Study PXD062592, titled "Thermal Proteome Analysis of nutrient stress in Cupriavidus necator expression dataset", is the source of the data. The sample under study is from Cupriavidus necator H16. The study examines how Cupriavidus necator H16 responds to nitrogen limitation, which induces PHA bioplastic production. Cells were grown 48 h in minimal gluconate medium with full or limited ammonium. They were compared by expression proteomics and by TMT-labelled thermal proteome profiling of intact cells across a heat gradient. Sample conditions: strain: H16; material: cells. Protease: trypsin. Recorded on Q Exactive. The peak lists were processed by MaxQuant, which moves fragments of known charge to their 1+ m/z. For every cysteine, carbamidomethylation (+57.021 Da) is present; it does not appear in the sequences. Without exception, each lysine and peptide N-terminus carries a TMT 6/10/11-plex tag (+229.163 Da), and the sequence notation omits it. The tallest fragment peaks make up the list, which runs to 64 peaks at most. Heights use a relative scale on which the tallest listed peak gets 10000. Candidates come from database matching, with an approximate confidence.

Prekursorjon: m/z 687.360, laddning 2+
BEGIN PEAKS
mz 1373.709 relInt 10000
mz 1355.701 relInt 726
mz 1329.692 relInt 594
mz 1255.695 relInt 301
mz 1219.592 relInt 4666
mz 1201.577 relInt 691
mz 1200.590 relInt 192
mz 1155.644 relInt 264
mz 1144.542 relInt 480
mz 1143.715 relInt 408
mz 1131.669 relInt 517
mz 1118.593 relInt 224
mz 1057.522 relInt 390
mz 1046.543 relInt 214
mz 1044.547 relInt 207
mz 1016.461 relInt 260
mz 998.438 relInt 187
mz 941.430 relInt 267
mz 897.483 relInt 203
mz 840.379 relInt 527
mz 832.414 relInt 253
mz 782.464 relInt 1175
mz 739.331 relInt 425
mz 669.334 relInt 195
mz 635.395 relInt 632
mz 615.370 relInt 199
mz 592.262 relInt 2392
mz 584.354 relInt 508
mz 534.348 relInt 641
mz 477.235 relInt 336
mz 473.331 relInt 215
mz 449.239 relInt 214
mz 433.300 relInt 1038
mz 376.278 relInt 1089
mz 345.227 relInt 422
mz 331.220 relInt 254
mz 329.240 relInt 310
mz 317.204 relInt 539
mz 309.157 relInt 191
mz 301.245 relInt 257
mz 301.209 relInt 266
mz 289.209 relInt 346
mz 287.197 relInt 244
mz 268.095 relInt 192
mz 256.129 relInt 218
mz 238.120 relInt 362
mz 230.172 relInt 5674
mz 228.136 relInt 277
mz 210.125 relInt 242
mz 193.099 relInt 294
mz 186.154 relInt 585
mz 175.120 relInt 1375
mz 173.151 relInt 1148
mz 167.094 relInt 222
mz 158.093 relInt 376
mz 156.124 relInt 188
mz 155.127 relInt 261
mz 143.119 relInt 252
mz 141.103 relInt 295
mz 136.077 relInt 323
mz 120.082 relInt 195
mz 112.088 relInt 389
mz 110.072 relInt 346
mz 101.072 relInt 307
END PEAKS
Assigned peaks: 376.278 is y1 +K, 433.300 is y2 +G, 534.348 is y3 +T, 635.395 is y4 +T, 782.464 is y5 +F, 897.483 is y6 +D, 1057.522 is y7 +C, 317.204 is b1 +S, 477.235 is b2 +C, 592.262 is b3 +D, 739.331 is b4 +F, 840.379 is b5 +T, 941.430 is b6 +T, 289.209 is a1, 120.082 is imm F, 230.172 is whole tag
Best hit: SCDFTTGK
Assignment confidence: very high
Chemical formula: C53[13C]8H98N12[15N]2O19S
Monoisotopic mass: 1372.7062 Da
Bond coverage: 7 of 7
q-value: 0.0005
From protein: DNA topoisomerase (topB, Q0K5G1)
Protein positions: 758-765